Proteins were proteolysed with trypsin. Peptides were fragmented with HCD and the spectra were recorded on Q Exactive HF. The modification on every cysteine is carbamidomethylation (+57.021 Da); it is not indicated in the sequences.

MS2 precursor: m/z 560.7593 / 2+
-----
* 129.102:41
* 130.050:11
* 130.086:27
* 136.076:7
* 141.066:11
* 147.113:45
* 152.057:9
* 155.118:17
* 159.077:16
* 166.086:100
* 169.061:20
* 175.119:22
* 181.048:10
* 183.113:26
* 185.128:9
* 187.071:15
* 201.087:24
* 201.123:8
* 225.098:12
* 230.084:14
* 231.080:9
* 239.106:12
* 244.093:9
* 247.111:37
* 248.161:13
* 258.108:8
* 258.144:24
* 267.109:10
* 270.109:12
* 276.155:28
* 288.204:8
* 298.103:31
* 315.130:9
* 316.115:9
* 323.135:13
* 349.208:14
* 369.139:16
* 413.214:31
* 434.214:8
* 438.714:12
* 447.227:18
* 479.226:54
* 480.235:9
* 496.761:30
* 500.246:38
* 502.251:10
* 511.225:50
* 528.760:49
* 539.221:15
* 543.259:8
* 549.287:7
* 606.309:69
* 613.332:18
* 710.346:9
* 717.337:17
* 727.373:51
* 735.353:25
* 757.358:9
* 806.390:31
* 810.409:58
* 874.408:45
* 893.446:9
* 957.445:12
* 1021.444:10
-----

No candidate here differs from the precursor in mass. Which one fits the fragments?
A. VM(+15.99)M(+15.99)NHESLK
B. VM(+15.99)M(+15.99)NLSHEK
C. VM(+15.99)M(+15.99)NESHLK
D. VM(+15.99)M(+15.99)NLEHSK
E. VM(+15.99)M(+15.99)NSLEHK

Selected: B, VM(+15.99)M(+15.99)NLSHEK. How many b and y ions match? 7 for A, 10 for B, 7 for C, 8 for D and 8 for E.

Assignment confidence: 0.99
Peak labels: 810.409 y7-CH4SO, 479.226 y8-CH4SO²⁺, 727.373 y6, 511.225 y8²⁺, 528.760 precursor-CH4SO²⁺, 147.113 y1, 874.408 y7, 129.102 y1-H2O, 500.246 y4, 247.111 b2, 413.214 y3, 276.155 y2, 130.086 y1-NH3, 183.113 b2-CH4SO, 258.144 y2-H2O, 613.332 y5, 957.445 y8-CH4SO, 1021.444 y8, 710.346 y6-NH3